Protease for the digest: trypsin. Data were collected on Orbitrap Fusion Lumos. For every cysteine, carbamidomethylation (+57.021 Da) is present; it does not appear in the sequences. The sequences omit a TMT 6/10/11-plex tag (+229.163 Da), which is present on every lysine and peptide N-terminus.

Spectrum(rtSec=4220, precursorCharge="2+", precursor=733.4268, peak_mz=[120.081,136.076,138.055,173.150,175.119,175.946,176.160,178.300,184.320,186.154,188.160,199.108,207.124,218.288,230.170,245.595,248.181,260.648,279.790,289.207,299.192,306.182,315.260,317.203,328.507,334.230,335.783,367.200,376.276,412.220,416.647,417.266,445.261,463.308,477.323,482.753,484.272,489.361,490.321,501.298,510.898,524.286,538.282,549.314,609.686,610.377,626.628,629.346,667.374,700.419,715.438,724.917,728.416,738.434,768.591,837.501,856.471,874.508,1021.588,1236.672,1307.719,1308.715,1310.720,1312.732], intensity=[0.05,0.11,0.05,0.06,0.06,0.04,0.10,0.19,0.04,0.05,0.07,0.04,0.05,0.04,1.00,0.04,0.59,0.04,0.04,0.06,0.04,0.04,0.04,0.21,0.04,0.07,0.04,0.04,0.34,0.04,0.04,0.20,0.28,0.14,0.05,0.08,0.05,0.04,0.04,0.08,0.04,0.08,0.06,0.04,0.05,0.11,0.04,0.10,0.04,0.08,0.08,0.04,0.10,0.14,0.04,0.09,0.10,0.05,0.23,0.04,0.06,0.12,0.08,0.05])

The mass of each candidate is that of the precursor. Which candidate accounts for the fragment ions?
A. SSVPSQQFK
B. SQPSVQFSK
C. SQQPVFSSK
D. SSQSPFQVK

SQPSVQFSK, candidate B. Looking at matched b and y ions, we get 2 for A, 11 for B, 5 for C and 2 for D.

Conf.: 99%
Explained peaks: 230.17 cleaved tag, 376.28 y1, 445.26 b2, 1021.59 y7, 317.20 b1, 417.27 a2, 738.43 y4, 463.31 y2, 610.38 y3, 728.42 b5, 629.35 b4, 856.47 b6, 837.50 y5, 700.42 a5, 289.21 a1, 120.08 immonium F, 412.22 int(QPSV), 724.92 prec-NH3++